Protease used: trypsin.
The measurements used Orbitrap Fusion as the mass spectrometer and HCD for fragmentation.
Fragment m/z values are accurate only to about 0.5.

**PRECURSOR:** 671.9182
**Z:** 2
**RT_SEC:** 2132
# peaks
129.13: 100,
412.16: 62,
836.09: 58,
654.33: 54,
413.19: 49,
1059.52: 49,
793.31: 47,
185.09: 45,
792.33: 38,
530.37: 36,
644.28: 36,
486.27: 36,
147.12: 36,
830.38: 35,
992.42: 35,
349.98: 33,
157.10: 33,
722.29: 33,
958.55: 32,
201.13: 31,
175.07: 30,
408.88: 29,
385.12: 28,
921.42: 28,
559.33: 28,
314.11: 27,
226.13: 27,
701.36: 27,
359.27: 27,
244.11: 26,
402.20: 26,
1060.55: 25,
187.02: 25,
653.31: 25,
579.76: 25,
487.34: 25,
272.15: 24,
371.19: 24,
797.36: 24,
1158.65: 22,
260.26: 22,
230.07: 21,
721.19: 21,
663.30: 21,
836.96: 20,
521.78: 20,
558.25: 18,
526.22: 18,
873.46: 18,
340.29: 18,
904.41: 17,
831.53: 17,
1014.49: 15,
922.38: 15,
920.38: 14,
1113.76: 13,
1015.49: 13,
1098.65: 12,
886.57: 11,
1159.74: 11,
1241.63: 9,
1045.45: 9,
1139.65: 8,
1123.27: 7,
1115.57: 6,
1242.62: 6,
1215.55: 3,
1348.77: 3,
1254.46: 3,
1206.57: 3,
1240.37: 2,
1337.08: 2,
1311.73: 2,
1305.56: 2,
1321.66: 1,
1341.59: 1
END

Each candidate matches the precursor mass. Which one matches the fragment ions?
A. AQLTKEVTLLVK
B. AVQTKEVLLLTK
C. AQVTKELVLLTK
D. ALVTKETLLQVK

Which one? D, ALVTKETLLQVK. Matched b and y ions: 2 for A, 1 for B, 1 for C and 11 for D.

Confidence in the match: 0.98
Fragment assignments: 129.13 [y(1)-H2O], 147.12 [y(1)], 157.10 [a(2)], 185.09 [b(2)], 385.12 [b(4)], 530.37 [y(9)²⁺], 579.76 [y(10)²⁺], 701.36 [y(6)], 830.38 [y(7)], 831.53 [y(7) M+1], 958.55 [y(8)], 1059.52 [y(9)], 1060.55 [y(9) M+1], 1158.65 [y(10)], 1159.74 [y(10) M+1]